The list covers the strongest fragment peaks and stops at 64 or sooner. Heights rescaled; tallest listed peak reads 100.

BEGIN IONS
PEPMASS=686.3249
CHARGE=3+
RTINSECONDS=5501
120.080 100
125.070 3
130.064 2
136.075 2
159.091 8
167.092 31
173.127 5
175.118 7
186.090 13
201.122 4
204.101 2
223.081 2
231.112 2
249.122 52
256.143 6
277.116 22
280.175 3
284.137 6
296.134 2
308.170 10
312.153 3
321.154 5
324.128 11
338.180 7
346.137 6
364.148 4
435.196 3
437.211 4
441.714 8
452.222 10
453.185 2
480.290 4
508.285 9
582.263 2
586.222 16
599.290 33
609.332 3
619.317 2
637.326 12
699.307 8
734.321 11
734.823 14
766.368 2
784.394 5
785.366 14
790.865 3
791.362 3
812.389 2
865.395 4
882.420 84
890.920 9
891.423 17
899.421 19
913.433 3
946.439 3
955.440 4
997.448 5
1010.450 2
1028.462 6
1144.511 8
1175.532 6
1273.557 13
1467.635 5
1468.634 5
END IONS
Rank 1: FESIIH(+57.02)EFDPWFNYR
How sure: 0.90
Modified residues: carbamidomethylation on H6; Chemical formula: C99H129N23O26; Calculated mass: 2055.9479 Da; Precursor mass error: +2.4 ppm; Intensity explained: 82%; Cleavages seen: 14 of 14; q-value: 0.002; Source protein: Dolichyl-diphosphooligosaccharide--protein glycosyltransferase subunit STT3 (STT3, P39007); Organism: Saccharomyces cerevisiae; Order not shown by the fragments: none
Peaks accounted for:
  175.118 y1
  338.180 y2
  452.222 y3
  599.290 y4
  785.366 y5
  882.420 y6
  441.714 y6^2
  997.448 y7
  1144.511 y8
  1273.557 y9
  1467.635 y10
  734.321 y10^2
  790.865 y11^2
  890.920 y13^2
  955.440 y14^2
  277.116 b2
  364.148 b3
  784.394 b6
  913.433 b7
  1175.532 b9
  321.154 y2-17
  435.196 y3-17
  582.263 y4-17
  865.395 y6-17
  946.439 y14-18^2
  346.137 b3-18
  249.122 a2
  173.127 int. SI-28
  201.122 int. SI
  256.143 int. PW-28
  280.175 int. IH(+57.02)-28
  284.137 int. PW
  296.134 int. H(+57.02)E-28
  308.170 int. IH(+57.02)
  324.128 int. H(+57.02)E
  437.211 int. IH(+57.02)E
  508.285 int. SIIH(+57.02)
  586.222 int. H(+57.02)EFD
  120.080 F immonium
  136.075 Y immonium
  159.091 W immonium
  734.823 y10^2+i
  791.362 y11^2+i
  891.423 y13^2+i
  1468.634 y10+i

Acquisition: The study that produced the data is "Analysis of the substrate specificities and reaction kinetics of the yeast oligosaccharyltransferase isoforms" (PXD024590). The biological source of the sample is Saccharomyces cerevisiae. Sample details: strain: BY4742 derivative; material: purified oligosaccharyltransferase complex; genotype: OST3 complex only (ost6 deletion, OST3 overexpression, OST4-1D4 tag); extract: tryptic peptides, EndoH deglycosylated. Enzyme used for proteolysis: trypsin. The measurements used Q Exactive as the mass spectrometer and HCD for fragmentation.